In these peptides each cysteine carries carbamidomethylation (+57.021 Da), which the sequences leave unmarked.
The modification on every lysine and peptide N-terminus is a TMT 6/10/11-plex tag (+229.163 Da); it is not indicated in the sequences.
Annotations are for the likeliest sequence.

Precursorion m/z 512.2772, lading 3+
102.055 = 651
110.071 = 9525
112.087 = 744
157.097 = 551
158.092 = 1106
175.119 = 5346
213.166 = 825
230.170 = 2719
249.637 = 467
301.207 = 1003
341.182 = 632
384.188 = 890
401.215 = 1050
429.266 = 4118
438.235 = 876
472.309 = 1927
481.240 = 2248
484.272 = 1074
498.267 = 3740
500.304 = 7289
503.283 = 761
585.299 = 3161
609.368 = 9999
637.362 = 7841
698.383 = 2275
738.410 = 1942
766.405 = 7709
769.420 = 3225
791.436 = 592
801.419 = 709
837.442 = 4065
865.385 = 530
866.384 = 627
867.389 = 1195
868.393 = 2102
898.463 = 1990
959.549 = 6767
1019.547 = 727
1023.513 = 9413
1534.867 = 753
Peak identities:
| m/z | ion |
|---|---|
| 175.119 | y1 +R |
| 401.215 | y3 +PE |
| 498.267 | y4 +P |
| 249.637 | y4^2+ |
| 585.299 | y5 +S |
| 698.383 | y6 +L |
| 769.420 | y7 +A |
| 898.463 | y8 +E |
| 301.207 | b1 +A |
| 429.266 | b2 +Q |
| 500.304 | b3 +A |
| 637.362 | b4 +H |
| 766.405 | b5 +E |
| 837.442 | b6 +A |
| 158.092 | y1-NH3 |
| 384.188 | y3-NH3 |
| 481.240 | y4-NH3 |
| 341.182 | y6-NH3^2+ |
| 1019.547 | b8-H2O |
| 472.309 | a3 |
| 609.368 | a4 |
| 738.410 | a5 |
| 102.055 | immonium E |
| 110.071 | immonium H |
| 112.087 | immonium R-NH3 |
| 230.170 | tag ion |
Proposed sequence: AQAHEALSPPER, probability 99%
Modifications: only the fixed ones
Chemical formula: C63[13C]4H108N19[15N]O21
Precursor mass error: -0.3 ppm
Explained intensity: 76%
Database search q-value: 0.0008
From protein: TRPM8 channel-associated factor 2 (TCAF2, A6NFQ2)
Residues: 796-807
Species: Homo sapiens
Order not fixed by the main ion series: P10-E11

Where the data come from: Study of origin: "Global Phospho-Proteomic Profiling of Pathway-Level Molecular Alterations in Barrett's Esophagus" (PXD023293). The biological source of the sample is Homo sapiens. Conditions of this sample: material: esophageal biopsy; multiplexed: Barrett's esophagus, paired adjacent normal and non-Barrett's control biopsies. Digestion of the proteins employed trypsin. What were the spectra measured on? Q Exactive HF-X. The peak lists were processed by MaxQuant, which moves fragments of known charge to their 1+ m/z.